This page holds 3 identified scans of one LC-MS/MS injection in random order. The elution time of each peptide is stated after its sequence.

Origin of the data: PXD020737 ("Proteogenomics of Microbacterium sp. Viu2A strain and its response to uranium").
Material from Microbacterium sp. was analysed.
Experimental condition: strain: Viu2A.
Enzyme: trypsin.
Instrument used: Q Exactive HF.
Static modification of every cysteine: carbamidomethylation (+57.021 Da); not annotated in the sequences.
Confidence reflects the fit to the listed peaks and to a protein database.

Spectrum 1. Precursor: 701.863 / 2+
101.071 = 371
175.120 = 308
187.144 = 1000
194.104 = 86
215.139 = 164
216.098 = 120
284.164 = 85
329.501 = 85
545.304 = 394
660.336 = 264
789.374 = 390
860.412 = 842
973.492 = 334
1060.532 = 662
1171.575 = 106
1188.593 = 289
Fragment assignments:
187.14 → a2
860.41 → y8
1060.53 → y10
545.30 → y5
789.37 → y7
101.07 → immonium Q
973.49 → y9
175.12 → y1
1188.59 → y11
660.34 → y6
215.14 → b2
216.10 → QS internal
1171.58 → y11-17
Top candidate: TLQSLAEDGVVDR
Chance of being right: 0.99
RT (min): 66.2

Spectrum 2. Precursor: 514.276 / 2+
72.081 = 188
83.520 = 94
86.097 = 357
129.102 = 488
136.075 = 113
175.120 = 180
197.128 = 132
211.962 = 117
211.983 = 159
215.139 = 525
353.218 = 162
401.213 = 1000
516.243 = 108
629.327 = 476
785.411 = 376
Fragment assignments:
401.21 → y3
215.14 → a2
629.33 → y5
785.41 → y7
86.10 → immonium L/I
72.08 → immonium V
175.12 → y1
516.24 → y4
Top candidate: EIGVLDPER
Chance of being right: 0.99
RT (min): 54.2

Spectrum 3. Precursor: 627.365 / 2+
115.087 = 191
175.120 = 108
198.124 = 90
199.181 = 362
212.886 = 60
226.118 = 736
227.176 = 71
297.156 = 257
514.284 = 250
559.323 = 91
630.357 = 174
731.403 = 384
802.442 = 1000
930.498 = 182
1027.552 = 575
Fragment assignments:
802.44 → y8
226.12 → PQ internal
1027.55 → y10
731.40 → y7
199.18 → a2
297.16 → PQA internal
514.28 → y10^2
930.50 → y9
630.36 → y6
175.12 → y1
559.32 → y5
198.12 → PQ-28 internal
227.18 → b2
Top candidate: IIPQATAGVVER
Chance of being right: 0.99
RT (min): 49.5